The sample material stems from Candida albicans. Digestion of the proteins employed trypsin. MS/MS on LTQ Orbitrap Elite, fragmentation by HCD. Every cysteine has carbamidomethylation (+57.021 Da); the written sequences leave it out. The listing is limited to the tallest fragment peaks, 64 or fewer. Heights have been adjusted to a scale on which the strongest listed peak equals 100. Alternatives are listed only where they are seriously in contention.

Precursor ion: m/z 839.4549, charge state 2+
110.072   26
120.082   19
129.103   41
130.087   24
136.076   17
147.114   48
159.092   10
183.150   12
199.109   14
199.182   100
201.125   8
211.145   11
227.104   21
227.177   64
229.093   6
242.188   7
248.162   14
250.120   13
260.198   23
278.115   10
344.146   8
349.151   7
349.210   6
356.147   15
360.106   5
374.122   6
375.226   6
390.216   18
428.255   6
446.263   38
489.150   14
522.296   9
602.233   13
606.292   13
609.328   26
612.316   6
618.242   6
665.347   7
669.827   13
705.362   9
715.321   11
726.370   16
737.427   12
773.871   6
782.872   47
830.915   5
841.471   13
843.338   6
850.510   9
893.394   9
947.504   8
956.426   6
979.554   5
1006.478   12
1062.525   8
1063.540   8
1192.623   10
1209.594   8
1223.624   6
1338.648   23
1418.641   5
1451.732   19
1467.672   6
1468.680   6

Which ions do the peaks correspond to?
129.103,y1-18
130.087,y1-17
136.076,immonium Y
147.114,y1
199.109,PT internal
199.182,a2
227.177,b2
242.188,LK internal
248.162,y2
344.146,IDD internal
349.210,y3
360.106,DDE internal
374.122,DEE internal
428.255,y4-18
446.263,y4
489.150,DDEE internal
609.328,y5
612.316,y10^2+
665.347,b11^2+
669.827,y11^2+
726.370,y12^2+
737.427,y6
850.510,y7
979.554,y8
1223.624,y10
1338.648,y11
1451.732,y12

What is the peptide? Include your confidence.
1. IIIDDEELKYPTTK - 99%
Probable co-eluting peptide: NYAHENNITVFDIK [z=2] - y2 260.198, b2 278.115, b3 349.151, y3 375.226, y4 522.296, b7 843.338, b8 956.426, y10 1192.623, b12 1418.641